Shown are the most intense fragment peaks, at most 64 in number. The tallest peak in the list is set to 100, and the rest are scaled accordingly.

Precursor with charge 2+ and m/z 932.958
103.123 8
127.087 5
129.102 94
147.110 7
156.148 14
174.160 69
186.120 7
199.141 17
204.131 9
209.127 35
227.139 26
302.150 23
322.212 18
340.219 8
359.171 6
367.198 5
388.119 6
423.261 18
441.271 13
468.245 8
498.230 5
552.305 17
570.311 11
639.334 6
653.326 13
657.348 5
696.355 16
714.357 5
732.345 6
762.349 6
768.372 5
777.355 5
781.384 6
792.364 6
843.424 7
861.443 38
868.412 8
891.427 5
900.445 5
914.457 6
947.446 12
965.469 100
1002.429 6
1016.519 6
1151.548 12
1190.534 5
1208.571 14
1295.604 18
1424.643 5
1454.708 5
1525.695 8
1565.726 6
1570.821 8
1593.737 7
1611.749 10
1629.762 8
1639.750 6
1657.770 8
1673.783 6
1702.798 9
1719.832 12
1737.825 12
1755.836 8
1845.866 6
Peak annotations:
- 367.20: y3
- 468.25: y4
- 653.33: y6
- 781.38: y7
- 868.41: y8
- 965.47: y9
- 1151.55: y10
- 1208.57: y11
- 1295.60: y12
- 1424.64: y13
- 1525.70: y14
- 227.14: b2
- 441.27: b4
- 570.31: b5
- 657.35: b6
- 900.45: b8
- 129.10: y1-H2O
- 209.13: b2-H2O
- 322.21: b3-H2O
- 423.26: b4-H2O
- 552.31: b5-H2O
- 639.33: b6-H2O
- 696.36: b7-H2O
- 199.14: a2
- 498.23: internal PSQGQ
Suggested sequence: (+26)-VTITESGWPSQGQTYGK 85%
PTMs: an acetaldehyde adduct on the N-terminus
Theoretical neutral mass: 1863.9003 Da
Share of listed intensity explained: 56%
Cleavages seen: 12 of 16
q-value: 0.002
Measured neutral mass: 1863.901 Da

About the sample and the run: Protease for the digest: trypsin.